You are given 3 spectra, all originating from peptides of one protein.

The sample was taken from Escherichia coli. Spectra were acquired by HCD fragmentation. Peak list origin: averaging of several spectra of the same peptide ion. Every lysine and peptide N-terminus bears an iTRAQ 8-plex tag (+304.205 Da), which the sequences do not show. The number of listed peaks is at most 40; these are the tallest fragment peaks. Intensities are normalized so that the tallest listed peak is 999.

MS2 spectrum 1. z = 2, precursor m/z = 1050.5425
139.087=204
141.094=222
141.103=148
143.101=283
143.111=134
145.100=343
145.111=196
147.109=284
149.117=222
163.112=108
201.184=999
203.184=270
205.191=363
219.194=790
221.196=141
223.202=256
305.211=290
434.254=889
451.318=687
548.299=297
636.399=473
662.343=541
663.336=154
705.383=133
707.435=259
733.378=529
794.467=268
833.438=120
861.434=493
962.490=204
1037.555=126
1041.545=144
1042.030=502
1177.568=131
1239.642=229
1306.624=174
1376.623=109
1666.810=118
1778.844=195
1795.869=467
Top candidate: ENNAQTTNESAGQK
Estimated confidence: 99%
Ions assigned: tag ion 305.211 | b(1) 434.254 | y(1) 451.318 | b(2) 548.299 | y(3) 636.399 | b(3) 662.343 | b(3) isotope 663.336 | a(4) 705.383 | y(4) 707.435 | b(4) 733.378 | y(5) 794.467 | a(5) 833.438 | b(5) 861.434 | b(6) 962.490 | y(7) 1037.555 | parent-H2O^2 1041.545 | parent-NH3^2 1042.030 | b(8) 1177.568 | y(9) 1239.642 | b(9) 1306.624 | b(10)-NH3 1376.623 | y(13) 1666.810

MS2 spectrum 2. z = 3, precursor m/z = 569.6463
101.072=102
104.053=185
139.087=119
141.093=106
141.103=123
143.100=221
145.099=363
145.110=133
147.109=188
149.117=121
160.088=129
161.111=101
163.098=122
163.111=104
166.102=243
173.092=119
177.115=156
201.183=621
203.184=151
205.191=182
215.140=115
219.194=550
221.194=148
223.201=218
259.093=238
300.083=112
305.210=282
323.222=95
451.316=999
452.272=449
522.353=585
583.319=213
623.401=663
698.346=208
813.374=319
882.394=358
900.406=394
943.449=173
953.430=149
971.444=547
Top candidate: FMDDSAITAK
Estimated confidence: 99%
Ions assigned: immonium M 104.053 | internal TA-CO 145.099 | internal TA 173.092 | internal IT 215.140 | tag ion 305.210 | y(1) 451.316 | y(2) 522.353 | b(2) 583.319 | y(3) 623.401 | b(3) 698.346 | b(4) 813.374 | b(5)-H2O 882.394 | b(5) 900.406 | a(6) 943.449 | b(6)-H2O 953.430 | b(6) 971.444

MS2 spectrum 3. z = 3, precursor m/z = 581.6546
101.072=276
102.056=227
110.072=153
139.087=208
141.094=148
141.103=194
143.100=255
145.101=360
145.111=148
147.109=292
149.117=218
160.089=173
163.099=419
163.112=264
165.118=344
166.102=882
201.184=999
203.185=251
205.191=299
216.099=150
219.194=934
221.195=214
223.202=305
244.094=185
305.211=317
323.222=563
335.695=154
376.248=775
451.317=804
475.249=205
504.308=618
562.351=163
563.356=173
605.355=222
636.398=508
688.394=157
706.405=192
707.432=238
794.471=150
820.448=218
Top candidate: AQTTNESAGQK
Estimated confidence: 99%
Ions assigned: immonium Q 101.072 | immonium E 102.056 | internal SAG 216.099 | tag ion 305.211 | b(1) 376.248 | y(1) 451.317 | b(2) 504.308 | y(2)-NH3 562.351 | b(3) 605.355 | y(3) 636.398 | b(4)-H2O 688.394 | b(4) 706.405 | y(4) 707.432 | y(5) 794.471 | b(5) 820.448

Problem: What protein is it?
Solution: Osmotically-inducible protein Y (osmY, P0AFH8).

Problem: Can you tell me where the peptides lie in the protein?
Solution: ENNAQTTNESAGQK (29-42), AQTTNESAGQK (32-42), FMDDSAITAK (53-62).

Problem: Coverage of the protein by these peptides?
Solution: They account for 24 of the protein's 201 residues (12%).